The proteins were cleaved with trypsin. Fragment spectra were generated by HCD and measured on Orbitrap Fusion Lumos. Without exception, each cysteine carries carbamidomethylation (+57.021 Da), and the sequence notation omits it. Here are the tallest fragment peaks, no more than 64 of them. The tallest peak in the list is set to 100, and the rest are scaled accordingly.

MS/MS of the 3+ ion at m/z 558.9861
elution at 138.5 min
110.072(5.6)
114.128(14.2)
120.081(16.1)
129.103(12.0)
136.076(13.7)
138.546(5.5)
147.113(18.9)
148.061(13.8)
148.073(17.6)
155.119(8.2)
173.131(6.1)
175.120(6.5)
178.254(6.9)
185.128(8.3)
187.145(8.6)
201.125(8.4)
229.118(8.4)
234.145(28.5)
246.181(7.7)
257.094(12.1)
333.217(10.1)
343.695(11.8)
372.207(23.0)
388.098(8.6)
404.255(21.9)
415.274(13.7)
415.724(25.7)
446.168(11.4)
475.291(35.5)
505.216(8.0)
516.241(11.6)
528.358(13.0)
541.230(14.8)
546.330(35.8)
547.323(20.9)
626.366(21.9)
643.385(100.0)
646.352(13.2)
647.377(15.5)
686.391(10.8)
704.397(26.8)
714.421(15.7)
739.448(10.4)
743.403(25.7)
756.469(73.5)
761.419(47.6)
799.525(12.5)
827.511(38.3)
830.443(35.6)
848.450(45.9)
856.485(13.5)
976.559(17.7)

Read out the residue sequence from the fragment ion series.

Neutral precursor mass: 1673.936 Da, from m/z 558.9861 at charge 3+.

y series read C-terminus first; origin at water plus a proton (19.018):
y1 147.113: +128.095 = K
y2 234.145: +87.032 = S
y3 333.217: +99.072 = V
y4 404.255: +71.038 = A
y5 475.291: +71.036 = A
y6 546.330: +71.039 = A
y7 647.377: +101.047 = T
y8 704.397: +57.020 = G
y9 761.419: +57.022 = G
y10 848.450: +87.031 = S
The last y ion falls 826.49 short of MH+, which corresponds to an unresolved gap

b ladder as read from the N-terminus, with a proton (1.007) as the base:
b1 155.119: +154.112 = K with the terminal +26.02
b3 415.274: +260.155 = a gap, perhaps F + L/I
b4 528.358: +113.084 = L/I
b5 643.385: +115.027 = D
b6 756.469: +113.084 = L/I
b7 827.511: +71.042 = A

Combined: [Delta:H(2)C(2)]-K<gap 260.155>LDLASGGTAAAVSK. These steps give only the mass of each gap. Each L may be isoleucine.

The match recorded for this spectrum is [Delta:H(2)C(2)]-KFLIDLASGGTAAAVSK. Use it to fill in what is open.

- FL: calculated 260.152, observed 260.155
Whole peptide: calculated 1673.935 Da, measured 1673.936.

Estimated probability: 0.90
Annotated peaks: 120.081 F immonium; 129.103 y1-H2O; 147.113 y1; 155.119 b1; 185.128 int. LA; 201.125 int. ID-CO; 229.118 int. ID; 234.145 y2; 333.217 y3; 343.695 y8-H2O++; 372.207 y9-H2O++; 404.255 y4; 415.274 b3; 415.724 y10-H2O++; 475.291 y5; 528.358 b4; 546.330 y6; 626.366 b5-NH3; 643.385 b5; 647.377 y7; 686.391 y8-H2O; 704.397 y8; 739.448 b6-NH3; 743.403 y9-H2O; 756.469 b6; 761.419 y9; 827.511 b7; 830.443 y10-H2O; 848.450 y10